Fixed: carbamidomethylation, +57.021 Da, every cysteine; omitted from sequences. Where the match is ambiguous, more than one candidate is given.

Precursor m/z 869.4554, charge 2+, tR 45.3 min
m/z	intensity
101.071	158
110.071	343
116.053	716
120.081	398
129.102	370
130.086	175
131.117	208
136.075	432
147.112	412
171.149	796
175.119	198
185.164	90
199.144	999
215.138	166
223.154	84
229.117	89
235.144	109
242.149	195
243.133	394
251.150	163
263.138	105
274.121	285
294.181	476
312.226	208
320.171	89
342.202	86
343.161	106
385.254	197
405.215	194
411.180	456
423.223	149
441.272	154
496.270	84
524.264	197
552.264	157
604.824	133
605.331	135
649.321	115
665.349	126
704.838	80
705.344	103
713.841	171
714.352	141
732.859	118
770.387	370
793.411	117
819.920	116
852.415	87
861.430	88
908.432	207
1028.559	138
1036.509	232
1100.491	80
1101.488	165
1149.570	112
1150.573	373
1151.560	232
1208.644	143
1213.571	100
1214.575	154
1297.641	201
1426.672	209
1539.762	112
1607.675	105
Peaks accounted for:
y1 +K	147.112
y2 +F	294.181
y3 +E	423.223
y4 +E	552.264
y5 +L	665.349
y6 +Q	793.411
y7 +D	908.432
y9 +NK	1150.573
y10 +F	1297.641
y10++	649.321
y11 +E	1426.672
y11++	713.841
y12 +I	1539.762
y12++	770.387
y13++ +V	819.920
b2 +VV	199.144
b3 +I	312.226
b4 +E	441.272
y1-H2O	129.102
y1-NH3	130.086
y3-H2O	405.215
y11-H2O++	704.838
b12-NH3++	714.352
a2	171.149
int IE-CO	215.138
int QL	242.149
int IE	243.133
int VIE	342.202
imm(Q)	101.071
imm(F)	120.081
y11-H2O++ isotope	705.344
Peptide: VVIEFNKDQLEEFK
Posterior probability: 99%
Elemental formula: C80H124N18O25
Mass error: -1.3 ppm
Intensity explained: 57%
From protein: Myosin light chain 6B (MYL6B, P14649)
Observed mass: 1736.896 Da
Residues whose order the peaks leave open: N6-K7

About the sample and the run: The sample is from Homo sapiens. Experimental condition: strain: HEK293T; material: cell lysate; extract: anti-FLAG immunoprecipitate, 3×FLAG peptide eluate; time: 48 h after transfection. The protease here was trypsin. Spectra were recorded on Q Exactive HF using HCD fragmentation.